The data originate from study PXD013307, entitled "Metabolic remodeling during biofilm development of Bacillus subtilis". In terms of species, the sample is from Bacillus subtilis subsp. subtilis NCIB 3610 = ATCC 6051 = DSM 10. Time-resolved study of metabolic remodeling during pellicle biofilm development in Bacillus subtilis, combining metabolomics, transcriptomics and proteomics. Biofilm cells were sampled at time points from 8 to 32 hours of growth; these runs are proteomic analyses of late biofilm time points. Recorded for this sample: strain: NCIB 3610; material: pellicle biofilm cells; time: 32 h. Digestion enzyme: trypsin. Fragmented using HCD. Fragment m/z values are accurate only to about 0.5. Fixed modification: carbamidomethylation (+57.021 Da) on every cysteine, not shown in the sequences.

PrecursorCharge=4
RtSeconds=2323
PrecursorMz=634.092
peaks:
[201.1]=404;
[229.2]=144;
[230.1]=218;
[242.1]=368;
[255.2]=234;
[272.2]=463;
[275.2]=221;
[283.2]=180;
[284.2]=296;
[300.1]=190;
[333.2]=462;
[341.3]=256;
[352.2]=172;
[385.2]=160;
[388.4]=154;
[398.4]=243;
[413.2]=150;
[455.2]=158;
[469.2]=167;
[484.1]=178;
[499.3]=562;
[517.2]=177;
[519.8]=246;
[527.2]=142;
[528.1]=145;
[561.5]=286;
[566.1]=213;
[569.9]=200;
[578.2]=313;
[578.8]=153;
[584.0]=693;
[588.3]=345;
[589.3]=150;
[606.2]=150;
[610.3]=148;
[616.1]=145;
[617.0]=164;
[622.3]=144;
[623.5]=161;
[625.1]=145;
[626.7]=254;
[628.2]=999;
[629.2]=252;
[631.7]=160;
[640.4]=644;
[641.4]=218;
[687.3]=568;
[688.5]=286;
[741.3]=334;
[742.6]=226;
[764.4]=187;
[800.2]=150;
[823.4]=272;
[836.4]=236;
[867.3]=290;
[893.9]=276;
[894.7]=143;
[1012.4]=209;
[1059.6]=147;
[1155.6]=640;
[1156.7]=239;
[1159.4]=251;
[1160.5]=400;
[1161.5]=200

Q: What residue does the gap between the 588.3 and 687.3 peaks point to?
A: The distance between the peaks is 99.0, which fits the residue mass of valine (V), 99.1.

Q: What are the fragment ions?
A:
y(2): 275.2
y(3): 388.4
y(4): 517.2
y(5): 588.3
y(6): 687.3
y(12) 2+: 628.2
b(2): 201.1
b(3): 300.1
b(5): 566.1
b(8) 2+: 469.2
b(9) 2+: 519.8
b(11) 2+: 584.0
b(12) 2+: 640.4
a(3): 272.2
y(15) 3+ or y(4)-H2O: 499.3
y(17) 3+ or b(17) 3+: 578.8
b(17) 2+ or y(17) 2+: 867.3
y(5) M+1: 589.3
y(6) M+1: 688.5

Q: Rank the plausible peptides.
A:
* ISVHESFHTGALPANDGIVAELKK (0.99)

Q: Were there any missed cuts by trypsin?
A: Yes, 1; the enzyme did not cut after K23.

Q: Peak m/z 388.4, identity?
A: m/z 388.4 = y(3); the last 3 residues (LKK), charge 1+.

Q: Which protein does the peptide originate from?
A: Putative uncharacterized protein YvcB (yvcB, O06966), residues 579 to 602.